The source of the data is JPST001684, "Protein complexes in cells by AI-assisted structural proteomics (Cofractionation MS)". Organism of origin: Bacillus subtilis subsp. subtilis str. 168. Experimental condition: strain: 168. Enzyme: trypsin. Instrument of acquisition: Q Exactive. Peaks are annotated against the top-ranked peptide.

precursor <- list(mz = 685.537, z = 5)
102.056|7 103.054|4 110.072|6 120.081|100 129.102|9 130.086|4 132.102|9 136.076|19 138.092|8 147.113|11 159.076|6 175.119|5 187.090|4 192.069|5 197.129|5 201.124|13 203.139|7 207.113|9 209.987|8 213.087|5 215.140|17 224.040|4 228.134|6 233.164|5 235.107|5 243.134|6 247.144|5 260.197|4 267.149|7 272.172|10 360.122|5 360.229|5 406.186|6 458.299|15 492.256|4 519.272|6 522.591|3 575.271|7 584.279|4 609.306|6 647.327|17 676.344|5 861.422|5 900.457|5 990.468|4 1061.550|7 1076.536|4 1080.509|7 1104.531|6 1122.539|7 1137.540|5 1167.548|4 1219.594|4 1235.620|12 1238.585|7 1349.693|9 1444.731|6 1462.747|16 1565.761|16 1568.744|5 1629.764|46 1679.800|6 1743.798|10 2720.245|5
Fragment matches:
| m/z | ion |
|---|---|
| 102.056 | a1 |
| 110.072 | Imm-H |
| 120.081 | Imm-F |
| 129.102 | y1-H2O |
| 130.086 | y1-NH3 |
| 147.113 | y1 |
| 213.087 | PD internal |
| 215.140 | a2 |
| 228.134 | LN internal |
| 243.134 | b2 |
| 260.197 | y2 |
| 360.122 | PDM(ox) internal |
| 458.299 | y4 |
| 609.306 | b11-H2O(2+) |
| 1104.531 | b10-H2O |
| 1122.539 | b10 |
| 1235.620 | b11 |
| 1444.731 | b13-H2O |
| 1462.747 | b13 |
| 1565.761 | y15-CH4SO |
| 1629.764 | y15 |
| 1679.800 | y16-CH4SO |
| 1743.798 | y16 |
| 2720.245 | b25-H2O |
Possible sequences: {"EIEADKHDAIILNFANPDM(ox)VGHSGM(ox)VEPTIK": "fairly confident, 90%"}
Mods: oxidation on M19 and oxidation on M25
Chemical formula: C148H235N39O50S2
Calculated monoisotopic mass: 3422.6486 Da
Bonds covered: 9 of 30
Species: Bacillus subtilis
Neutral mass: 3422.649 Da
Residues the ladder does not order: E1-I2, E3-I10, L12-N13, F14-A15, P17-E27, P28-T29